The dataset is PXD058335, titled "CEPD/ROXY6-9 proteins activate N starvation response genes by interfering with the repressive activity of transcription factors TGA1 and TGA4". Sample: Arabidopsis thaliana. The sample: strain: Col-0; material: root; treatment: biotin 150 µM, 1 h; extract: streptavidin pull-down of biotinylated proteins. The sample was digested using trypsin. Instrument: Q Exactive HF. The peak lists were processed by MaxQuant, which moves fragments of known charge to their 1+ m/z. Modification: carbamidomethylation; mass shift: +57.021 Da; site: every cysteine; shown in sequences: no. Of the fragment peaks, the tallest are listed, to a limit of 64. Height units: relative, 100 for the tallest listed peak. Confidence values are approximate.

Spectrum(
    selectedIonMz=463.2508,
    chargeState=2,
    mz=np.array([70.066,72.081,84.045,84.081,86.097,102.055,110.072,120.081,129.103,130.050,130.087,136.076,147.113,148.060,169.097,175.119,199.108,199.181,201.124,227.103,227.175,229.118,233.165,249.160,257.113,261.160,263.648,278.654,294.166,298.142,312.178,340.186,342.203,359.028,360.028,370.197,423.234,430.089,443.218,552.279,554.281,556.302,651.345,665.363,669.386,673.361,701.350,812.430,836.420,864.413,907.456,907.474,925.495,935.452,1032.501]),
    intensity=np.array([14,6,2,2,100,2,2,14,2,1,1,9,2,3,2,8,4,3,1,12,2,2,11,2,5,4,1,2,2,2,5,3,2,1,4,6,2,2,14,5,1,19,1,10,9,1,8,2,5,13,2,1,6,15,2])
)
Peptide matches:
1. (fo)-DLLLMHR, 85%
2. something else, 15%
Monoisotopic mass: 924.4851 Da; Mass error: +2.1 ppm; Neutral mass: 924.487 Da
Peak assignments: 86.10: imm. L/I | 110.07: imm. H | 175.12: y1 | 199.18: internal-LL-28 | 227.18: internal-LL | 229.12: a2 | 257.11: b2 | 278.65: y4(2+) | 294.17: y2-18 | 312.18: y2 | 342.20: a3 | 370.20: b3 | 443.22: y3 | 556.30: y4 | 669.39: y5 | 925.50: parent